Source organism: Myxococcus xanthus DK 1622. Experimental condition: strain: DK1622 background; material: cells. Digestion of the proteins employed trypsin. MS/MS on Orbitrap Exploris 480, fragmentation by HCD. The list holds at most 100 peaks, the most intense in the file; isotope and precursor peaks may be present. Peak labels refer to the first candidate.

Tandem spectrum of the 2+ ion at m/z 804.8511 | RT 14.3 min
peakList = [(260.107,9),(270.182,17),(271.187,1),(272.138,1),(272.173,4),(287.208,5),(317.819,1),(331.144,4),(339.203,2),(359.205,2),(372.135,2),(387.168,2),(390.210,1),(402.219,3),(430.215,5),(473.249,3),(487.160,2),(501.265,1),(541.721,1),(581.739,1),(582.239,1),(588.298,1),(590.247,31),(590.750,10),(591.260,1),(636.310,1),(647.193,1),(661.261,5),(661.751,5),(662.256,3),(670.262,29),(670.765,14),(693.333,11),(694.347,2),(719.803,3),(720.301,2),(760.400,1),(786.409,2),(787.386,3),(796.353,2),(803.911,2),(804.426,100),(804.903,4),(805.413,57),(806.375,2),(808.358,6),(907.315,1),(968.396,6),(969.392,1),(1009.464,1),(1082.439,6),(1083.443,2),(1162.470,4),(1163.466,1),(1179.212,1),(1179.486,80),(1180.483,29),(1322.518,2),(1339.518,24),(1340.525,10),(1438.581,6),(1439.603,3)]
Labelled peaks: 272.173: y(2), 359.205: y(3), 473.249: y(4), 636.310: y(5), 693.333: y(6), 808.358: y(7), 968.396: y(8), 1082.439: y(9), 541.721: y(9)²⁺, 1179.486: y(10), 590.247: y(10)²⁺, 1339.518: y(11), 670.262: y(11)²⁺, 1438.581: y(12), 719.803: y(12)²⁺, 270.182: b(3), 430.215: b(4), 1162.470: y(10)-NH3, 581.739: y(10)-NH3²⁺, 661.261: y(11)-H2O²⁺, 661.751: y(11)-NH3²⁺, 402.219: a(4), 260.107: VC(+57.02) internal, 372.135: C(+57.02)PN internal, 487.160: PNC(+57.02)D internal, 271.187: b(3) iso1, 582.239: y(10)-NH3²⁺ iso1, 590.750: y(10)²⁺ iso1, 662.256: y(11)-NH3²⁺ iso1, 670.765: y(11)²⁺ iso1, 720.301: y(12)²⁺ iso1, 969.392: y(8) iso1, 1083.443: y(9) iso1, 1163.466: y(10)-NH3 iso1, 1180.483: y(10) iso1, 1340.525: y(11) iso1
First choice: AVVC(+57.02)PNC(+57.02)DGYNSPR, 99%
PTMs: carbamidomethylation on C4 and carbamidomethylation on C7
Monoisotopic mass: 1607.6821 Da
Mass error: +3.5 ppm
Cleavages seen: 11 of 13
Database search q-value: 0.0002
Species: Myxococcus xanthus
Measured neutral mass: 1607.688 Da